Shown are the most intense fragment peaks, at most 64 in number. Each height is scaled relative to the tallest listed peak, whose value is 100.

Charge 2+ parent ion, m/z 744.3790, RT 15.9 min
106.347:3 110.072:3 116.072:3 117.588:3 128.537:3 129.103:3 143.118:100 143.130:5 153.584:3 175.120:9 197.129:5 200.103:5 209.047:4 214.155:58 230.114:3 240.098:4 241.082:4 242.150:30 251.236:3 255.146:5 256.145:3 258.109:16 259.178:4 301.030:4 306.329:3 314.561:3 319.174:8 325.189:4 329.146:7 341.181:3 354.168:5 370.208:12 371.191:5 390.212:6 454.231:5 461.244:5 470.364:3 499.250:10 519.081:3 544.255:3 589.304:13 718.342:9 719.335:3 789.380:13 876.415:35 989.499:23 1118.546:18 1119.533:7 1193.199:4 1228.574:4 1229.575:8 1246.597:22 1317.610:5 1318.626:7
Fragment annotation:
ion	m/z
y1	175.120
y3	319.174
y4	390.212
y5	461.244
y6	589.304
y7	718.342
y8	789.380
y9	876.415
y10	989.499
y11	1118.546
y12	1246.597
b2	242.150
b3	370.208
b4	499.250
y12-H2O	1228.574
y12-NH3	1229.575
a1	143.118
a2	214.155
int. AQ	200.103
int. QE-CO	230.114
int. QE-H2O	240.098
int. QE	258.109
int. AQE	329.146
int. QEL	371.191
Peptide matches:
#1 [+57.0215]-LAQELSAEQAAGSR [more likely than not, 65%]
Precursor neutral mass: 1486.743 Da

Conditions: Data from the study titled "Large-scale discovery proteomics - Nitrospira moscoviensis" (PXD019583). The origin of the sample is Nitrospira moscoviensis. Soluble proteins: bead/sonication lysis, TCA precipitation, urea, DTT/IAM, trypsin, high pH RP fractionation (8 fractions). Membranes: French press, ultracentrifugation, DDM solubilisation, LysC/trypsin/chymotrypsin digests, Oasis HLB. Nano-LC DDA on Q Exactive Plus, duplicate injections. Experimental condition: strain: M-1; genome: NZ_CP011801.1; material: cells; medium: NOB mineral salts medium with nitrite; setting: membrane bioreactor, steady state; extract: membrane protein fraction (DDM solubilised). The enzyme used for digestion was trypsin.